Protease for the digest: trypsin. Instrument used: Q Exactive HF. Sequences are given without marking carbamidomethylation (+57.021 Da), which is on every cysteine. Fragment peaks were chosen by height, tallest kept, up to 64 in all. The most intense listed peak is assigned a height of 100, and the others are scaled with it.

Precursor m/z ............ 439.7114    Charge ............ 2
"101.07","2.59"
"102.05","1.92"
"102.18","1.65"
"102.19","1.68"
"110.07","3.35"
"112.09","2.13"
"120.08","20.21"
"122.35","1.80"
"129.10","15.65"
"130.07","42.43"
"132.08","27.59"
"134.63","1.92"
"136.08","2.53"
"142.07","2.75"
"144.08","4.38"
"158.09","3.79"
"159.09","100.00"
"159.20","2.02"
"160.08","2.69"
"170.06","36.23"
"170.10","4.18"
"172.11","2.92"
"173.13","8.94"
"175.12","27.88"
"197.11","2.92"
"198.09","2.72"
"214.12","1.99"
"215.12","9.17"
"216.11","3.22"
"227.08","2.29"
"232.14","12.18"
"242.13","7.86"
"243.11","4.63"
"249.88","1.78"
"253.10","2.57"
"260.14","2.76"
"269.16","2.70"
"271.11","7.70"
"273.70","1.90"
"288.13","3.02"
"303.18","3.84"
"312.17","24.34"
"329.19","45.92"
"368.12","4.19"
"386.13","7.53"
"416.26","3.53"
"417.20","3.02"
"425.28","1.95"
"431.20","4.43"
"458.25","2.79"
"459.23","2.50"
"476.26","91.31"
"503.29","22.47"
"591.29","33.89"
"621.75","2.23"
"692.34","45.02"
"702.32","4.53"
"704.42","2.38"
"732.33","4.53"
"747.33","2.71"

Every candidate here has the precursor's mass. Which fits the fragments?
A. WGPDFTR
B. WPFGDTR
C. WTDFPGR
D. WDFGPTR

WTDFPGR, option C.

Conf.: 0.99
Peak identities: {"112.09": "immonium R-NH3", "120.08": "immonium F", "158.09": "y(1)-NH3+", "159.09": "immonium W", "175.12": "y(1)+", "232.14": "y(2)+", "260.14": "a(2)+", "288.13": "b(2)+", "312.17": "y(3)-NH3+", "329.19": "y(3)+", "431.20": "parent-NH3++", "459.23": "y(4)-NH3+", "476.26": "y(4)+", "591.29": "y(5)+", "692.34": "y(6)+"}